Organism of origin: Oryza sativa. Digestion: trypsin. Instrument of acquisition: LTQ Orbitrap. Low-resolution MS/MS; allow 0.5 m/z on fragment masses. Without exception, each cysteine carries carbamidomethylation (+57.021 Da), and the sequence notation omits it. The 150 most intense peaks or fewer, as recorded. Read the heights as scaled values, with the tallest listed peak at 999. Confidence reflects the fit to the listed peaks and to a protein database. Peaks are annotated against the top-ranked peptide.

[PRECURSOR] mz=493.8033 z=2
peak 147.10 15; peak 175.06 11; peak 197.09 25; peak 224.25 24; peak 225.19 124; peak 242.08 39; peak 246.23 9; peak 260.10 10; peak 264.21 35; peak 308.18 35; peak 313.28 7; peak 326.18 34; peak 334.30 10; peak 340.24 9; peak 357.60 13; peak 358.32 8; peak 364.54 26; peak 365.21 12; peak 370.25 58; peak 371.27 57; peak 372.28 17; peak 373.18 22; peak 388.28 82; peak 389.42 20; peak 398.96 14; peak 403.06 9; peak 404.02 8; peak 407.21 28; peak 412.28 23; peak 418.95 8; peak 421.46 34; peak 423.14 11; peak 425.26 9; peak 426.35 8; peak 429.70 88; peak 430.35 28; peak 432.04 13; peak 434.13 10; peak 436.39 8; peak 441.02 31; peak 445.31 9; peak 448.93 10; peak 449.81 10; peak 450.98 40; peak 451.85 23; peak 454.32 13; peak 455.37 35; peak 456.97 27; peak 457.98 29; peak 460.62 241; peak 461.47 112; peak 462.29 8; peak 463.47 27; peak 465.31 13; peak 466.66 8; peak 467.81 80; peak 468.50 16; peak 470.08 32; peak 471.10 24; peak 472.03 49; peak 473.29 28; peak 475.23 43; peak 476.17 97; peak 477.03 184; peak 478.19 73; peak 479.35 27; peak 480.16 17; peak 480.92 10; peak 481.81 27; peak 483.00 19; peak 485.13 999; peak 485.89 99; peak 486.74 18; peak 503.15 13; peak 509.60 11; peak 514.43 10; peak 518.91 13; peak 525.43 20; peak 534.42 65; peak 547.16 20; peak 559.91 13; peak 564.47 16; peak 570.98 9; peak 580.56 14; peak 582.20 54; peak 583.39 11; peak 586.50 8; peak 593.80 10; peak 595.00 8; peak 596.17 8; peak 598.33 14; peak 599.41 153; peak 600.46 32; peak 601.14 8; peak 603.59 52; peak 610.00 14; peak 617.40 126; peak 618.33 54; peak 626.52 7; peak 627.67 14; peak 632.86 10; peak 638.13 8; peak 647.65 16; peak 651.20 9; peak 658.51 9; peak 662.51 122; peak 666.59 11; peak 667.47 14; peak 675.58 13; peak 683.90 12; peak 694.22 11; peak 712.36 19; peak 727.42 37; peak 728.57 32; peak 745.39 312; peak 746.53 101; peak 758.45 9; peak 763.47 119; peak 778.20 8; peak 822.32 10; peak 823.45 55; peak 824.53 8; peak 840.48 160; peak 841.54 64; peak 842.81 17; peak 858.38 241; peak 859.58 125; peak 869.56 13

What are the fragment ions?
485.13 -> parent-H2O^2+ | 745.39 -> y6 | 858.38 -> y7 | 840.48 -> b7 | 599.41 -> b5 | 617.40 -> y5 | 859.58 -> y7 M+1 | 225.19 -> b2-NH3 | 746.53 -> y6 M+1 | 429.70 -> y7^2+ | 388.28 -> y3 | 823.45 -> b7-NH3 | 618.33 -> y5 M+1 | 600.46 -> b5 M+1 | 224.25 -> b2-H2O | 373.18 -> y6^2+ | 389.42 -> y3 M+1 | 824.53 -> b7-NH3 M+1

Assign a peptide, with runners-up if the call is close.
KIKNDQLK [0.99]

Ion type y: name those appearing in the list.
y3, y5, y6 and y7.